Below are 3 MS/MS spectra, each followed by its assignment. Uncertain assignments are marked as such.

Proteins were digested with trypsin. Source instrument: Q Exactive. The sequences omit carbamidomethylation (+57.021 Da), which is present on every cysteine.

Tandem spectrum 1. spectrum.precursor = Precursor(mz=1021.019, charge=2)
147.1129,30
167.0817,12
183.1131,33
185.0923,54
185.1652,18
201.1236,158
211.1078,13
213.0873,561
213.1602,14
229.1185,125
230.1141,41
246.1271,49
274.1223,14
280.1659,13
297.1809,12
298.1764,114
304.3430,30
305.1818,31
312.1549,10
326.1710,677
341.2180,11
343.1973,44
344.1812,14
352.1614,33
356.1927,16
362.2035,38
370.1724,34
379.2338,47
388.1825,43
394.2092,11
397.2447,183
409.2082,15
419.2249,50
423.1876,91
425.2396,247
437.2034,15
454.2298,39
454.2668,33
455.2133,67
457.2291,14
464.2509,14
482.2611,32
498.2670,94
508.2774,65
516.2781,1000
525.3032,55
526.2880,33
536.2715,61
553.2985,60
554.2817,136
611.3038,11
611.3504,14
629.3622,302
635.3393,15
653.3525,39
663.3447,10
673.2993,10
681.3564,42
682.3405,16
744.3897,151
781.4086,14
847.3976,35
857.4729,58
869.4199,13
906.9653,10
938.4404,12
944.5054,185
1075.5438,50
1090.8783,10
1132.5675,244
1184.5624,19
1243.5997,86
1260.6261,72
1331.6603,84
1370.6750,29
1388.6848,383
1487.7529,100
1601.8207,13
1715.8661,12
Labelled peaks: y1 147.1129, y3 305.1818, y4 362.2035, y5 419.2249, y6 516.2781, y7 629.3622, y8 744.3897, y9 857.4729, y10 944.5054, y11 1075.5438, y12 1132.5675, y13 1260.6261, y14 1331.6603, y15 1388.6848, y16 1487.7529, y18 1715.8661, y19++ 906.9653, b2 229.1185, b3 326.1710, b4 455.2133, b5 554.2817, b6 653.3525, b8 781.4086, b12 1184.5624, y6-H2O 498.2670, y7-H2O 611.3504, y13-NH3 1243.5997, y15-H2O 1370.6750, b2-H2O 211.1078, b4-H2O 437.2034, b5-H2O 536.2715, b6-H2O 635.3393, a2 201.1236, a3 298.1764, a5 526.2880, int VGAQ 356.1927, int PGGGT 370.1724, int VPEV 425.2396, int PEVVG 482.2611, int PEVVGA 553.2985
Leading candidate: EVPEVVGAQGMSIDLPGGGTK, favoured

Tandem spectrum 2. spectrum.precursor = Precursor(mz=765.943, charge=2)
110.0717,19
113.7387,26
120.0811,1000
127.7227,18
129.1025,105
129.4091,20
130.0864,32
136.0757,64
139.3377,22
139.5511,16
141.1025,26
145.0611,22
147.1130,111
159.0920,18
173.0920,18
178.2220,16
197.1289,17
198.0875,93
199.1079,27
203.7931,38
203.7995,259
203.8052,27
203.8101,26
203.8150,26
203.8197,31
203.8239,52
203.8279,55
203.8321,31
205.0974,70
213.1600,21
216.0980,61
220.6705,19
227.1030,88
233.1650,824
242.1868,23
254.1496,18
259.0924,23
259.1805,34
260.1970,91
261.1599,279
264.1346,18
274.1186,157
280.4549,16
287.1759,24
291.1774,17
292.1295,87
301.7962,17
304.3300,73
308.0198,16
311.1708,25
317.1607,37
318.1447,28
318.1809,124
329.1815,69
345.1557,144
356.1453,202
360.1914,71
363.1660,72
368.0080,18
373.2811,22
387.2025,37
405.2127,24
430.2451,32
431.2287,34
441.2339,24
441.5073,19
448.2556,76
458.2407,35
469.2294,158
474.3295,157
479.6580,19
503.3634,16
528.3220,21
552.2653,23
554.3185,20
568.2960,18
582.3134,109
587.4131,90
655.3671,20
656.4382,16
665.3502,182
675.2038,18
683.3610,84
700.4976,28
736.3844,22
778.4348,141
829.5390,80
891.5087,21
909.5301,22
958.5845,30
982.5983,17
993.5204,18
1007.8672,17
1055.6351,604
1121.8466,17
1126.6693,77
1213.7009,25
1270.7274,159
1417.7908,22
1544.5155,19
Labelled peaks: y1 147.1130, y2 260.1970, y3 373.2811, y4 474.3295, y5 587.4131, y6 700.4976, y7 829.5390, y8 958.5845, y9 1055.6351, y9++ 528.3220, y10 1126.6693, y11 1213.7009, y12 1270.7274, y13 1417.7908, b2 261.1599, b3 318.1809, b4 405.2127, y1-H2O 129.1025, y1-NH3 130.0864, y2-H2O 242.1868, b4-H2O 387.2025, b5-H2O 458.2407, a2 233.1650, int GS 145.0611, int GSA-H2O 198.0875, int PE-CO 199.1079, int FG 205.0974, int GSA 216.0980, int PE 227.1030, int EE 259.0924, int FGS-H2O 274.1186, int FGS 292.1295, int PEE 356.1453, int FGSA 363.1660, int PEEI 469.2294, int PEEII 582.3134, int PEEIIT 683.3610, imm. F 120.0811
Leading candidate: LFGSAPEEIITLLK, favoured

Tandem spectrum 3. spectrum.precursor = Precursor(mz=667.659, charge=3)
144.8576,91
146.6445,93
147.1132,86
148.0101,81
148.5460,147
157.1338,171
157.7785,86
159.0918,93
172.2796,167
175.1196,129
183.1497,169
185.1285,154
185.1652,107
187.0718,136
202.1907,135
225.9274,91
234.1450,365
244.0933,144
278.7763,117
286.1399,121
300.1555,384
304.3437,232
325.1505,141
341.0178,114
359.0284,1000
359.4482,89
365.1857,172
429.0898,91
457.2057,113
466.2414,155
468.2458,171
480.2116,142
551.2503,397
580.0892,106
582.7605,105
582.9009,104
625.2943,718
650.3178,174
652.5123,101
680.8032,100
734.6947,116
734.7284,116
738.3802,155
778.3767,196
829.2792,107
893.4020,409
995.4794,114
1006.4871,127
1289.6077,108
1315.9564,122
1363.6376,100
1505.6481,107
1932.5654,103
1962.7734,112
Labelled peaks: y1 147.1132, y2 234.1450, y3 365.1857, y4 480.2116, y5 551.2503, y6 650.3178, y8 778.3767, y9 893.4020, y10 1006.4871, b4 457.2057, b6 625.2943, b7 738.3802, b10 995.4794, b3-NH3 325.1505, int DGA 244.0933, int LDG 286.1399, int LAD 300.1555, int PALAD 468.2458
Leading candidate: QNVDPALADALDGAVADMSK, favoured